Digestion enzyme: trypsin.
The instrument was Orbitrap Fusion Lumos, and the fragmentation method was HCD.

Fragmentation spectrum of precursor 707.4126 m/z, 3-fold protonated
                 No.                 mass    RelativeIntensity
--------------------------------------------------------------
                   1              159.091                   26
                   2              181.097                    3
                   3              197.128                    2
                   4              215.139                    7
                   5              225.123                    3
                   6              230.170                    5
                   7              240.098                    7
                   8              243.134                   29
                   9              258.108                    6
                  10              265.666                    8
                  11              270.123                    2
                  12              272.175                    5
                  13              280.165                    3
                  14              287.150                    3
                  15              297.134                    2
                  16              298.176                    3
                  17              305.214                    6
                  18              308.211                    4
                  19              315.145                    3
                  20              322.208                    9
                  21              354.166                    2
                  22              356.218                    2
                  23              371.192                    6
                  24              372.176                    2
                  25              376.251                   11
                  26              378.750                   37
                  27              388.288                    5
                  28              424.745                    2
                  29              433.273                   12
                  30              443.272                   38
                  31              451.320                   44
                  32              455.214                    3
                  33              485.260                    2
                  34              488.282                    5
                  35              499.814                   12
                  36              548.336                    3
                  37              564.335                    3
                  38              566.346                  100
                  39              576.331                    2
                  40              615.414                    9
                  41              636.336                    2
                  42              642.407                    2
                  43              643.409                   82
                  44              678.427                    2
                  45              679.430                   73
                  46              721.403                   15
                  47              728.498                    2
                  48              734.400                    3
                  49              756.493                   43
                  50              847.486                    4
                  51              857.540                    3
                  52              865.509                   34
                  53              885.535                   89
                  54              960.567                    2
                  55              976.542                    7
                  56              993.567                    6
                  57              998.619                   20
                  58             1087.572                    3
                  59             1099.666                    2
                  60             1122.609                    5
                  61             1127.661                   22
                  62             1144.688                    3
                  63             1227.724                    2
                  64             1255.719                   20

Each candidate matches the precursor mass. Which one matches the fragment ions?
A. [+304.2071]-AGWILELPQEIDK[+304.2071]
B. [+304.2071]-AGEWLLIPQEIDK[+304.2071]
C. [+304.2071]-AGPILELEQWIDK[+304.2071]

[+304.2071]-AGPILELEQWIDK[+304.2071], labeled C. How many b and y ions does each candidate match? 5 for A, 5 for B and 14 for C.

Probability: 99%
Matched peaks:
159.091  immonium W
215.139  internal LE-CO
225.123  internal LE-H2O
240.098  internal EQ-H2O
243.134  internal LE
258.108  internal EQ
287.150  internal QW-CO
305.214  tag ion
315.145  internal QW
354.166  internal ELE-H2O
356.218  internal ILE
371.192  internal LEQ
372.176  internal ELE
376.251  b1+
424.745  y4-NH3++
433.273  b2+
451.320  y1+
485.260  internal LELE
488.282  y5-H2O++
548.336  y2-H2O+
566.346  y2+
615.414  a4+
643.409  b4+
679.430  y3+
728.498  a5+
756.493  b5+
857.540  a6+
865.509  y4+
885.535  b6+
976.542  y5-NH3+
993.567  y5+
998.619  b7+
1099.666  a8+
1122.609  y6+
1127.661  b8+
1227.724  a9+
1255.719  b9+